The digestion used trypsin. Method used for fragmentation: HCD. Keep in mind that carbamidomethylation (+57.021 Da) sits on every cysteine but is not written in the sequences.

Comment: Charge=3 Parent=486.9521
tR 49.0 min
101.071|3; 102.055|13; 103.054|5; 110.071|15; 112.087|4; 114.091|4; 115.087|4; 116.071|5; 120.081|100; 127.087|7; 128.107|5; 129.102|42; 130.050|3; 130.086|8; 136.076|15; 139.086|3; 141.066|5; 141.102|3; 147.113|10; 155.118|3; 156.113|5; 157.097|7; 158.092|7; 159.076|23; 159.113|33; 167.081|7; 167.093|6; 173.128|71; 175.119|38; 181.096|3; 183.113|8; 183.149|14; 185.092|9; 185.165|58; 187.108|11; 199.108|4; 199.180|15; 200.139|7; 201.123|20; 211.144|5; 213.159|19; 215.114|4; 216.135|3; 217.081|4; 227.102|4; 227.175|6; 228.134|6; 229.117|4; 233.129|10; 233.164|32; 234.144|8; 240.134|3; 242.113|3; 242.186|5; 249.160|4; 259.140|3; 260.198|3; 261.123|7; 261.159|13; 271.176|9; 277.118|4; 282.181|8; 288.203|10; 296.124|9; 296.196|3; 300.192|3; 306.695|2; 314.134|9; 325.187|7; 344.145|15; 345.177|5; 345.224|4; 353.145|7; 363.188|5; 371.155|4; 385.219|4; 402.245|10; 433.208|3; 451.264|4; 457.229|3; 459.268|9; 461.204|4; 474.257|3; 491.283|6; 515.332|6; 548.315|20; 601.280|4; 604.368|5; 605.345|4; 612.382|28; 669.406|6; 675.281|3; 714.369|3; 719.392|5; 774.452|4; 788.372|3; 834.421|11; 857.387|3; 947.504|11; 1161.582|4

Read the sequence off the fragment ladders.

The precursor is at m/z 486.9521, its charge is 3+, and its neutral mass is 1457.834 Da.

y series read C-terminus first; origin at water plus a proton (19.018):
y1 147.113: +128.095 = K
y2 234.144: +87.031 = S
y3 363.188: +129.044 = E
y4 491.283: +128.095 = K
y5 604.368: +113.085 = L/I
y6 719.392: +115.024 = D
y7 834.421: +115.029 = D
y8 947.504: +113.083 = L/I
Last y ion to whole peptide (MH+): 511.34 = a gap of unknown composition

Sequence with mass gaps: <gap 511.34>LDDLKESK. Read L as L or I.

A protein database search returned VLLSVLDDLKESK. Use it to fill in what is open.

VLLSV weighs 511.337, for the gap of 511.34.
Total: 1457.834 Da calculated, 1457.834 Da from the precursor.

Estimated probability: 0.98
Assigned peaks: Imm-E 102.06, y1-18 129.10, y1-17 130.09, y1 147.11, a2 185.17, b2 213.16, y2-18 216.14, y2 234.14, y3-18 345.18, y3 363.19, y8^2+ 474.26, y4 491.28, y5 604.37, y6 719.39, y7 834.42, y8 947.50